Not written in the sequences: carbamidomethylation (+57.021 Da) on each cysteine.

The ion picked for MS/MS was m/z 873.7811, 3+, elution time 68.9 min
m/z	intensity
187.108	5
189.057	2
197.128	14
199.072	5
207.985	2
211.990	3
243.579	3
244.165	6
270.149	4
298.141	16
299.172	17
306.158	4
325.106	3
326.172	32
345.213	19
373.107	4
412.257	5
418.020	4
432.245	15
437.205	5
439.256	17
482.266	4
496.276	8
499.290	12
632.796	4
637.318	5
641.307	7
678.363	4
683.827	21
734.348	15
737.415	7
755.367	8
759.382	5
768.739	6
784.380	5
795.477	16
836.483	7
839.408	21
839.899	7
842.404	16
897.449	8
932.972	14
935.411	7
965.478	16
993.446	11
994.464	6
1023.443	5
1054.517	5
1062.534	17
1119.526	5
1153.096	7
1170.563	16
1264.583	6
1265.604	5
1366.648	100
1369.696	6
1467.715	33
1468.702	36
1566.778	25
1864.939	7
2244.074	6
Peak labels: 187.108 = b2 | 197.128 = internal PV | 298.141 = b3-H2O | 299.172 = internal GIQ | 326.172 = internal EPV | 345.213 = y3 | 412.257 = internal IGIQ | 432.245 = y4 | 439.256 = internal PVEI | 496.276 = internal PVEIG | 641.307 = b6 | 683.827 = y12²⁺ | 734.348 = y13²⁺ | 795.477 = y7 | 839.408 = y15-NH3²⁺ | 932.972 = y17²⁺ | 1366.648 = y12 | 1467.715 = y13 | 1566.778 = y14 | 1864.939 = y17
ID: VSEPVEIGIQVTPDEDDHLLSPTK picked at isotope +1, 90%
Elemental formula: C114H184N28O42 | Explained intensity: 58% | Cleavages seen: 9 of 23 | Source protein: B-cell lymphoma/leukemia 11B (BCL11B, Q9C0K0) | Residues: 109-132

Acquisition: The sample material stems from Homo sapiens. Experimental condition: strain: U2OS; treatment: hydroxyurea; time: 2 h; extract: His10-SUMO-2 conjugate purification (denaturing). Digested with trypsin. Fragment ions were generated by HCD.